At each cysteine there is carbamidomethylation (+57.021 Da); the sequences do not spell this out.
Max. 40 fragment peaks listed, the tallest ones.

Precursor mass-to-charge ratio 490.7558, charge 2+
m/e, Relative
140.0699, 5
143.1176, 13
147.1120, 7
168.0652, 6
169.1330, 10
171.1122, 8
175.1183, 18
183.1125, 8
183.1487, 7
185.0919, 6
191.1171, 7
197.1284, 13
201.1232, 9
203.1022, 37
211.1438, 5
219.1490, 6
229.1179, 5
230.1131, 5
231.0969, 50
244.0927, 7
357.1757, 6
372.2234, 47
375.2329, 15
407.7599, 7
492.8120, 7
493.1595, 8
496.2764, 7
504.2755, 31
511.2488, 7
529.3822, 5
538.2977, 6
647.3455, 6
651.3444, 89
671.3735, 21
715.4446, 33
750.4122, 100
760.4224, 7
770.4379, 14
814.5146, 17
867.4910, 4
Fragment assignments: 175.1183 (y1), 183.1125 (int(IS-H2O)), 201.1232 (int(IS)), 203.1022 (a2), 229.1179 (int(EV)), 231.0969 (b2), 375.2329 (y3), 504.2755 (y4), 651.3444 (y5), 750.4122 (y6)
Rank 1: TEVFEISR
Probability: 0.99
Formula: C43H69N11O15
Intensity explained: 54%
Cleavages seen: 5 of 7
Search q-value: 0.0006
Organism: Homo sapiens
Measured neutral mass: 979.497 Da

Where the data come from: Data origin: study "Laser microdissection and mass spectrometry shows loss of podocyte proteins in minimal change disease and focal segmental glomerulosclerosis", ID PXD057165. Taxon: Homo sapiens. Peptides were generated by digestion with trypsin. Mass spectrometer used: Q Exactive.